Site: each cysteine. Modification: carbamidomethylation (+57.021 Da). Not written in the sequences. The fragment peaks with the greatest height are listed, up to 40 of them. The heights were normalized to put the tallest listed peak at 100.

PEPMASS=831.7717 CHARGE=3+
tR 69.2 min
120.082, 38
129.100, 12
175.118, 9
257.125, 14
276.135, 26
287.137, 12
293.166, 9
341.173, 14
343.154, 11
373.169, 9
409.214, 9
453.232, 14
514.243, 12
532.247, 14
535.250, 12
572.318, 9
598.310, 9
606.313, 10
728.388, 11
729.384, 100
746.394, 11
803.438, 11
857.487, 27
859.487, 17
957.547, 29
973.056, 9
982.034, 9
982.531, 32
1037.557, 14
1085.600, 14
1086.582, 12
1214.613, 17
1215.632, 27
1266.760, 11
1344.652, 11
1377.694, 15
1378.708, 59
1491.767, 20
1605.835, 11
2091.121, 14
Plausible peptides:
1. AGFQQGTSLILYEEVKPNLTER (0.90)
Modifications: none
Formula: C111H177N29O36
Mass error: +0.9 ppm
Measured neutral mass: 2492.293 Da
Annotation:
120.08  imm. F
175.12  y1
257.13  internal-QQ
276.14  b3
287.14  y2-NH3
514.24  b5-H2O
532.25  b5
729.38  y6
857.49  y7
1085.60  y9
1086.58  b20-H2O^2
1214.61  y10
1377.69  y11

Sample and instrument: Sample origin: Cyprinus carpio. Mucus solubilized in urea/thiourea/CHAPS lysis buffer, sonicated; 1D SDS-PAGE, silver staining, in-gel trypsin digestion; nano-LC on a 25 cm PepMap C18 column, TripleTOF 5600+ with IDA library runs and SWATH quantification. Sample details: material: skin mucus; treatment: Ichthyophthirius multifiliis exposure by cohabitation; time: 1 day post-exposure; group: exposed 1 day. Enzyme used for proteolysis: trypsin. The data come from TripleTOF 5600.